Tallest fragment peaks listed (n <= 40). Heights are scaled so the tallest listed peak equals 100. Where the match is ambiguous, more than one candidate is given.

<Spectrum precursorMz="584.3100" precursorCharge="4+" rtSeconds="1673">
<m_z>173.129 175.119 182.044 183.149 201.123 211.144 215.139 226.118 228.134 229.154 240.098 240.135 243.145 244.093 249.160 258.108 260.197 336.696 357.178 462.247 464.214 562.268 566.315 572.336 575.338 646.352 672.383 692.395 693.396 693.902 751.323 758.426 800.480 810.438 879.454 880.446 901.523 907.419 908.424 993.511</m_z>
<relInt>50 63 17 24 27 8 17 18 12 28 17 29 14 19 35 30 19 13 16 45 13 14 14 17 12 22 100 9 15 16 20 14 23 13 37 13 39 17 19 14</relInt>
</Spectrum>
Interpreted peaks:
m/z 175.119: y1
m/z 183.149: int PI-CO
m/z 211.144: int PI
m/z 228.134: int LN
m/z 240.098: int QE-H2O
m/z 243.145: int NK
m/z 244.093: int DQ
m/z 258.108: int QE
m/z 336.696: y5 2+
m/z 357.178: int IDQ
m/z 462.247: y3
m/z 464.214: b3
m/z 572.336: y9 2+
m/z 575.338: y4
m/z 672.383: y5
m/z 693.396: y11 2+
m/z 693.902: y11 2+ M+1
m/z 800.480: y6
m/z 879.454: y14 2+
m/z 880.446: b14 2+
m/z 901.523: y7
Suggested sequence: [+43.0058]-EKYIDQEELNKTKPIWTR
Confidence: almost certain
Modified residues: carbamylation on the N-terminus | Theoretical neutral mass: 2333.2016 Da | Error: +4.0 ppm | Intensity explained: 58% | Bonds covered: 10 of 17 | Observed mass: 2333.211 Da | Residues the ladder does not order: E1-Y3, D5-E7, E8-L9, N10-K11, W16-T17

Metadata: In terms of species, the sample is from Homo sapiens. The digest was prepared with trypsin. Peptide fragmentation: HCD.